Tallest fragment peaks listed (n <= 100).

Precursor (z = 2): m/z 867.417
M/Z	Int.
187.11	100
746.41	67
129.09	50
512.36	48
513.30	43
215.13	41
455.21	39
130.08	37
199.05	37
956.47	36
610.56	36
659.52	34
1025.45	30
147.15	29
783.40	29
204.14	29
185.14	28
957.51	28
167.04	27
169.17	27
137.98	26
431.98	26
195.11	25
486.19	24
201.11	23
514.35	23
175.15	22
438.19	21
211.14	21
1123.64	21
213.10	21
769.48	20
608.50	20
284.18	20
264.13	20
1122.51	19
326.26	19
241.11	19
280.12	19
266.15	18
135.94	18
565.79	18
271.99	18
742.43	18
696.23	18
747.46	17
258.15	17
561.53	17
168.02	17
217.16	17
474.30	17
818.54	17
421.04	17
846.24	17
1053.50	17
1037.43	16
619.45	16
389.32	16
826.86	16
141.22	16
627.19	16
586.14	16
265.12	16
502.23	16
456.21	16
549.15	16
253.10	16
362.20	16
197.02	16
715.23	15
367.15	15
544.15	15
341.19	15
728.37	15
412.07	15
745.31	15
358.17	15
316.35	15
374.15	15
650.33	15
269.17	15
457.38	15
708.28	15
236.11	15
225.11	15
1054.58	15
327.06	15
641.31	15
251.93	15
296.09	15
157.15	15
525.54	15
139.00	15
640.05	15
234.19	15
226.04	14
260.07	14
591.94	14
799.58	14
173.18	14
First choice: TLSDPPS(ph)PLPHGPPNK, very likely, 90%; TLS(ph)DPPSPLPHGPPNK, long shot, 10%
Localization is not certain.
PTMs: phosphorylation on S7; Elemental formula: C74H117N20O26P; Monoisotopic mass: 1732.8186 Da; Matched intensity: 33%; Source protein: Arf-GAP with SH3 domain, ANK repeat and PH domain-containing protein 1 (Asap1, Q9QWY8); Taxon: Mus musculus; Observed mass: 1732.819 Da
Fragment assignments (best match):
* 129.09 = y1-18
* 147.15 = y1
* 187.11 = a2
* 215.13 = b2
* 284.18 = b3-18
* 341.19 = y3-17
* 358.17 = y3
* 438.19 = y4-17
* 455.21 = y4
* 456.21 = y4 isotope
* 512.36 = y5
* 610.56 = y12-98^2+ or y11^2+
* 659.52 = y12^2+
* 728.37 = y7-18
* 746.41 = y7
* 747.46 = y7 isotope
* 818.54 = p-98^2+
* 956.47 = y9
* 957.51 = y9 isotope
* 1025.45 = y10-98
* 1122.51 = y11-98
* 1123.64 = y10

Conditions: Organism: Mus musculus. The instrument used was Orbitrap Fusion Lumos. The fragment scans are low resolution (about ±0.5 m/z).